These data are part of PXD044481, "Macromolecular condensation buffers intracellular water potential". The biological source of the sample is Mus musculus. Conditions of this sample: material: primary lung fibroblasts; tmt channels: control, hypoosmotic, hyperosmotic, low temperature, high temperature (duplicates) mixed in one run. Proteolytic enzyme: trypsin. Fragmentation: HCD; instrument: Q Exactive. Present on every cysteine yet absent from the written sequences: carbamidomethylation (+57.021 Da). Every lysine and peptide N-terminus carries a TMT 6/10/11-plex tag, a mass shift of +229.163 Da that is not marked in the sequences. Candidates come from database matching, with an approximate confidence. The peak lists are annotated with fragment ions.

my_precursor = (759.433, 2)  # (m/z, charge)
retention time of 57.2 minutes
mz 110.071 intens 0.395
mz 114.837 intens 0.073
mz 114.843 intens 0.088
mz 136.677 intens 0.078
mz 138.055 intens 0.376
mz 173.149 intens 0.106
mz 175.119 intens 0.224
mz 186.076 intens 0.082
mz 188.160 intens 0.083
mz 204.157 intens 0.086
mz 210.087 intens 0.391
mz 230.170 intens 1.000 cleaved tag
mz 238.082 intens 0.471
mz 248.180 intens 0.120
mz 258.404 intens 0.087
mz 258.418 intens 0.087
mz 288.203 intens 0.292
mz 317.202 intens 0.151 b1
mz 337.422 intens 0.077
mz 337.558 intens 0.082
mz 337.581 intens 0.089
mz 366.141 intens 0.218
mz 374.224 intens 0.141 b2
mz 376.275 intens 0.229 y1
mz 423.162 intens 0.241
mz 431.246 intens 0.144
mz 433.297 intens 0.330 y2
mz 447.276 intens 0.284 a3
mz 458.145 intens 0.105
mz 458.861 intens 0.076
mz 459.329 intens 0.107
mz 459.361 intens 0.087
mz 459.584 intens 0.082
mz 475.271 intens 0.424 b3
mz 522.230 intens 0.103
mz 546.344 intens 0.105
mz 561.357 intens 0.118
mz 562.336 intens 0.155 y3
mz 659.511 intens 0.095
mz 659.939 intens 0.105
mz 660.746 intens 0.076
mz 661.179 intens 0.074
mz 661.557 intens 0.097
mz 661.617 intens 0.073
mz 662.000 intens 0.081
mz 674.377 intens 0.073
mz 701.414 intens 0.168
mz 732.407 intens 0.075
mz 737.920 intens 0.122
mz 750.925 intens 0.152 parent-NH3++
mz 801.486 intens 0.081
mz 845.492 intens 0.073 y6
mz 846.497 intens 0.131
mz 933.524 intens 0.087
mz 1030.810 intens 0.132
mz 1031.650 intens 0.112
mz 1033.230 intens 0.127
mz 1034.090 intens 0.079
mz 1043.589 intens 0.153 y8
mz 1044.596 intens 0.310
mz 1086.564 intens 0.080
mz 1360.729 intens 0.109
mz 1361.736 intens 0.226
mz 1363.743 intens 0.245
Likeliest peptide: SGTPTSPVEGK 99%
Mods: only the fixed ones
Calculated monoisotopic mass: 1516.8503 Da
Cleavages seen: 7 of 10
Organism: Mus musculus
Order not fixed by the main ion series: P4-T5, S6-V8